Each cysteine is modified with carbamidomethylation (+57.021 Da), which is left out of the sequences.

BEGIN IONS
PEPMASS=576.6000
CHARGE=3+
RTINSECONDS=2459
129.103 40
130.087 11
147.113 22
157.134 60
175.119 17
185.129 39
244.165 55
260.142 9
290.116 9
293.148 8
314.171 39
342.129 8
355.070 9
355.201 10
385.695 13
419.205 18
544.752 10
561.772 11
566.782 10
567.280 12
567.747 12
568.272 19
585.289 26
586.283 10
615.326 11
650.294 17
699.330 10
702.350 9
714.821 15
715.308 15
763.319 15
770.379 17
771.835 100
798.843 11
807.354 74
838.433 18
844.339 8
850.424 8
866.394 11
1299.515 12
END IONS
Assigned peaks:
y1: 147.113
y2: 244.165
y5: 585.289
y5++: 293.148
y6: 699.330
y11++: 650.294
y12++: 714.821
y13++: 771.835
y14++: 807.354
b2: 185.129
y1-H2O: 129.103
y1-NH3: 130.087
y3-H2O: 355.201
y5-H2O: 567.280
y13-NH3++: 763.319
y14-NH3++: 798.843
a2: 157.134
int PDE: 342.129
Candidate: LANEERDAENPDEPK picked at isotope +1 (confidence 90%)
Mods: none
Chemical formula: C70H111N21O30
Calculated mass: 1725.7806 Da
Protein: Rab3 GTPase-activating protein non-catalytic subunit (RAB3GAP2, Q9H2M9)
Measured neutral mass: 1726.778 Da (M+1 peak)

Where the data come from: The sample originates from Homo sapiens. Experimental condition: material: glioblastoma cell line cells. Fragmentation was carried out by HCD.